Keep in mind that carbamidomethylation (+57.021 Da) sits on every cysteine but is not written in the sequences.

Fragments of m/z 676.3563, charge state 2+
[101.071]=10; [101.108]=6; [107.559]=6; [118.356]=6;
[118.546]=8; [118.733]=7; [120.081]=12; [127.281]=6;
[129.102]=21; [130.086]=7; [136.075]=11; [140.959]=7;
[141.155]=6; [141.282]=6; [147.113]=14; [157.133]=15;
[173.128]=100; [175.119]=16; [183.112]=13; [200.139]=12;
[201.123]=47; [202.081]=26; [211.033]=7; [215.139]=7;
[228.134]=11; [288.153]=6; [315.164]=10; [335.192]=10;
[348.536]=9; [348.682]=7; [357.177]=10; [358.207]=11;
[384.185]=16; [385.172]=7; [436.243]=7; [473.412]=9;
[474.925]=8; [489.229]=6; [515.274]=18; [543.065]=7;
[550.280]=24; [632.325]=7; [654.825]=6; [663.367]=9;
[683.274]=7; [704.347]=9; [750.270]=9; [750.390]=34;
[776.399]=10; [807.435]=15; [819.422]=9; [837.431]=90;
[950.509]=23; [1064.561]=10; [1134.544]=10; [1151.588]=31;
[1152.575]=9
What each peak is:
m/z 173.128: a2
m/z 837.431: y8
m/z 201.123: b2
m/z 750.390: y7
m/z 1151.588: y11
m/z 202.081: int(SN)
m/z 550.280: y5
m/z 950.509: y9
m/z 129.102: y1-H2O
m/z 515.274: b5
m/z 384.185: b4-H2O
m/z 147.113: y1
m/z 183.112: b2-H2O
m/z 200.139: int(NL-CO)
m/z 228.134: int(NL)
m/z 335.192: y3
m/z 1134.544: y11-NH3
m/z 315.164: int(LSN)
m/z 1064.561: y10
m/z 663.367: y6
m/z 819.422: y8-H2O
m/z 385.172: b4-NH3
m/z 436.243: y4
m/z 130.086: y1-NH3
m/z 288.153: b3
m/z 101.108: imm. K
Likeliest peptide: SLSNLSSINTSTK 0.99
Modifications: none
Error: -0.8 ppm
Intensity explained: 68%
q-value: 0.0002
Precursor neutral mass: 1350.698 Da
Residues the ladder does not order: S1-L2, S11-T12

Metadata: The sample originates from Marchantia polymorpha. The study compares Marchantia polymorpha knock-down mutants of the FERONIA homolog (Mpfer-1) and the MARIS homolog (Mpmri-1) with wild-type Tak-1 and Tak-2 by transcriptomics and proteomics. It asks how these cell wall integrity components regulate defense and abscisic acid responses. The sample: run type: fraction series; material: thallus with rhizoids; pooled conditions: Tak-1, Tak-2, Mpfer-1, Mpmri-1; extract: strong cation exchange fractionation; fraction: SCX fraction 6. Enzyme used for proteolysis: trypsin. Tandem mass spectra were obtained on Q Exactive Plus by means of HCD fragmentation.